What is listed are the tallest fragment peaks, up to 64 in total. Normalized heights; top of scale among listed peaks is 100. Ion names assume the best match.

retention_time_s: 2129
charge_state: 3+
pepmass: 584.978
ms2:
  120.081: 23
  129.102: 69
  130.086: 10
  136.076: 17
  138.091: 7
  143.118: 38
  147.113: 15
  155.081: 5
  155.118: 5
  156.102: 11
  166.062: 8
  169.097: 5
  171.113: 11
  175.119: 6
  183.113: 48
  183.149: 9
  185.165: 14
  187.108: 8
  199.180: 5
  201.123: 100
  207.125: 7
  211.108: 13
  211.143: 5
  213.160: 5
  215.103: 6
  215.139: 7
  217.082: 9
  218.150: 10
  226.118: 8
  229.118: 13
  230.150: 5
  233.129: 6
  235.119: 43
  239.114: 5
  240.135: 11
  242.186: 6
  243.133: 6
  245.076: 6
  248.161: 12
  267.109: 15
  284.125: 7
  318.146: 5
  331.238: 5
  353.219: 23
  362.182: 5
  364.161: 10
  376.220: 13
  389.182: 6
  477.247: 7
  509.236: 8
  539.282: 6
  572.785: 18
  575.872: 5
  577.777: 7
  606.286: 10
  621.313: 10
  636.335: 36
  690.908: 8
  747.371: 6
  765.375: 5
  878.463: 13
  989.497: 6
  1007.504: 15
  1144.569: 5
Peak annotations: y1 +K = 147.113; y2 +T = 248.161; y4 +GA = 376.220; y5 +Y = 539.282; y6 +P = 636.335; y7 +E = 765.375; y8 +L = 878.463; y9 +E = 1007.504; y10 +H = 1144.569; y10(2+) = 572.785; y11(2+) +P = 621.313; b2 +EV = 229.118; y1-H2O = 129.102; y1-NH3 = 130.086; y2-H2O = 230.150; y7-H2O = 747.371; y9-H2O = 989.497; b2-H2O = 211.108; a2 = 201.123; int PYG = 318.146; int PHE = 364.161; int PYGA = 389.182; int LPHE = 477.247; int HELE = 509.236; int PHELE = 606.286; imm Y = 136.076
Proposed peptide: EVGILPHELEPYGATK (near certain)
Mods: none
Theoretical neutral mass: 1751.9094 Da
Backbone bonds with an ion: 11 of 15
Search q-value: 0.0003
Observed mass: 1751.912 Da

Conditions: Digested with trypsin. What were the spectra measured on? Q Exactive.